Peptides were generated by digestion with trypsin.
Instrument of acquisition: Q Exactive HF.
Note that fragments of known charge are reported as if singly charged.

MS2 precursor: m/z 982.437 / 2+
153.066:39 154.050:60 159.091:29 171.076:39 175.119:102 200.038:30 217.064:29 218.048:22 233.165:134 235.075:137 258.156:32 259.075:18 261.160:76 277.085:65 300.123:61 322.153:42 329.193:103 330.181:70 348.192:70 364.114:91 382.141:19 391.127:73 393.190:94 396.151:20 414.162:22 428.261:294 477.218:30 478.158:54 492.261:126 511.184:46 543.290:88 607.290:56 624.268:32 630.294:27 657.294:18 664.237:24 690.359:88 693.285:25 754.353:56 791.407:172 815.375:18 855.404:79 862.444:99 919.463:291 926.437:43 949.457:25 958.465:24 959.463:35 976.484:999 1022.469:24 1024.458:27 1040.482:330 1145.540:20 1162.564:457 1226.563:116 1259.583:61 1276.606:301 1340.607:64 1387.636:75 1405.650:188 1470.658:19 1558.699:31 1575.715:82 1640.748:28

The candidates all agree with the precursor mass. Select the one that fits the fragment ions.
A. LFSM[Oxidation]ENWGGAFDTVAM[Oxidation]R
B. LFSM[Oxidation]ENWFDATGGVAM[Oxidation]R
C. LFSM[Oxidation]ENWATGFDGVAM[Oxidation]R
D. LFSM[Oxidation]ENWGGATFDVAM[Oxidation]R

The peptide is LFSM[Oxidation]ENWGGATFDVAM[Oxidation]R (D).

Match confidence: high
Interpreted peaks:
159.091 imm(W)
175.119 y1
233.165 a2
258.156 y2-CH4SO
261.160 b2
322.153 y2
329.193 y3-CH4SO
330.181 b3-H2O
348.192 b3
382.141 int FSM[Oxidation]
391.127 int M[Oxidation]EN
393.190 y3
428.261 y4-CH4SO
477.218 b4-H2O
478.158 int SM[Oxidation]EN
492.261 y4
511.184 int FSM[Oxidation]E
543.290 y5-CH4SO
607.290 y5
624.268 b5
690.359 y6-CH4SO
754.353 y6
791.407 y7-CH4SO
855.404 y7
862.444 y8-CH4SO
919.463 y9-CH4SO
926.437 y8
976.484 y10-CH4SO
1022.469 y10-H2O
1040.482 y10
1162.564 y11-CH4SO
1226.563 y11
1276.606 y12-CH4SO
1340.607 y12
1405.650 y13-CH4SO